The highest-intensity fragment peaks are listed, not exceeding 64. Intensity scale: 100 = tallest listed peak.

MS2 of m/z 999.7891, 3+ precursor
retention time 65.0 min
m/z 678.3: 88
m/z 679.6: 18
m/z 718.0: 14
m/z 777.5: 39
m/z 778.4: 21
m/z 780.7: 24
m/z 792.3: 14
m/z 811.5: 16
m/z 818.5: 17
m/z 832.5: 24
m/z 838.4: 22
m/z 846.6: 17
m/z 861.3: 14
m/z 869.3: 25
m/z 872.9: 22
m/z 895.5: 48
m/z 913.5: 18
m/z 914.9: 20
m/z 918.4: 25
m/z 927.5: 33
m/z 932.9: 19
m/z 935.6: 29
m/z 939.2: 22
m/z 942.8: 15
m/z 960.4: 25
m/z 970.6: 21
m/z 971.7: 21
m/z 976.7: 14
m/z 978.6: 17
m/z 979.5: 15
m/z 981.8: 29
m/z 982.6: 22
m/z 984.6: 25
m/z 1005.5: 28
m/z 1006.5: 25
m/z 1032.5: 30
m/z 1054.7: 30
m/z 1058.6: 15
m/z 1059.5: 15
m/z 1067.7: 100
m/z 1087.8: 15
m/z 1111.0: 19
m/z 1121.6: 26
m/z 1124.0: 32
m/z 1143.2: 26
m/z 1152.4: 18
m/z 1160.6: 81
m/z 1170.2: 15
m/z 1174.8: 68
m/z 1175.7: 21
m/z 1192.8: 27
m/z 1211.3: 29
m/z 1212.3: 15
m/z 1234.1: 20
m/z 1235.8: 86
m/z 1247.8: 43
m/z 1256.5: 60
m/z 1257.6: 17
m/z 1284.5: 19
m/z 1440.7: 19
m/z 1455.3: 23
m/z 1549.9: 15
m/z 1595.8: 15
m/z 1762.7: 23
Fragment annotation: 678.3 y6, 777.5 y7, 1005.5 y9, 1235.8 y11, 939.2 y17²⁺, 1067.7 y20²⁺, 1124.0 y21²⁺, 1174.8 y22²⁺, 1256.5 y23²⁺, 935.6 b9, 1121.6 b11, 718.0 b14²⁺, 832.5 b16²⁺, 1762.7 b17, 932.9 b18²⁺, 1054.7 b20²⁺, 1111.0 b21²⁺, 1160.6 b22²⁺, 1211.3 b23²⁺, 872.9 b17-H2O²⁺, 778.4 y7+i
Peptide call: NSEGVYTLAADQNADNVTEDIVTSEEGR
Conf.: good
Close rivals: n/a
PTMs: none
Share of listed intensity explained: 49%
Backbone bonds with an ion: 15 of 27
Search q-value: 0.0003
Protein: LPXTG-motif cell wall anchor domain-containing protein/fimbrial isopeptide formation D2 domain-containing protein (SAMN02745229_01516, A0A1M5YIL5)
Observed mass: 2996.345 Da
Order not shown by the fragments: N1-V5, A10-D11, Q12-A14, D15-N16, S24-R28

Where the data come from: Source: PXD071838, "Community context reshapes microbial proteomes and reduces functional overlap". Protein cleavage by trypsin. Fragmentation = CID. MS2 resolution: low (0.5 m/z tolerance).